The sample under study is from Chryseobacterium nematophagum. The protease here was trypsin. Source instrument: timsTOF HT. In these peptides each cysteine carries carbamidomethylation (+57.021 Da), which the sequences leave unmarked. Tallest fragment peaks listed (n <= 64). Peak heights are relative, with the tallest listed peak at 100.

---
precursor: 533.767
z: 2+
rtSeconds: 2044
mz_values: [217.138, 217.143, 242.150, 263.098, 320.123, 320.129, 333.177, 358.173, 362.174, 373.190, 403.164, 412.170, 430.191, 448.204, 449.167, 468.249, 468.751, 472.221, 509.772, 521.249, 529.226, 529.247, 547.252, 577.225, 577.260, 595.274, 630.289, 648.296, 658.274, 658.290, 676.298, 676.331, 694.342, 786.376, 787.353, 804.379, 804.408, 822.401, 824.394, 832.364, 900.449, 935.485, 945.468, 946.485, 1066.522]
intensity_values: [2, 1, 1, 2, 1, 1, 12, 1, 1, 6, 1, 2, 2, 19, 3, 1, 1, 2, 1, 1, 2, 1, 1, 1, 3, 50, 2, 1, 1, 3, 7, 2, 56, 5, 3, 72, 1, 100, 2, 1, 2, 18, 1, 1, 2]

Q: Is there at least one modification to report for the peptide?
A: Modifications to report: none.

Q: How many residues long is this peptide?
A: A total of 9 residues.

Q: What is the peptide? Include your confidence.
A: {"MIQVFDGEK": "high"}

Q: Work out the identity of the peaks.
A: 822.401 = y7 | 694.342 = y6 | 595.274 = y5 | 448.204 = y4 | 935.485 = y8 | 333.177 = y3 | 373.190 = b3 | 449.167 = FDGE internal | 577.260 = y5-H2O | 430.191 = y4-H2O | 676.331 = y6-H2O | 217.138 = a2 | 1066.522 = parent | 242.150 = IQ internal | 468.249 = y8++ | 320.123 = FDG internal | 362.174 = VFD internal

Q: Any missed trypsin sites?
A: There are none.

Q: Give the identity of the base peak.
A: The peak at m/z 822.401 is the ion y7, which here means the last 7 residues (QVFDGEK), charge 1+.

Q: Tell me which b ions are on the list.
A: b3.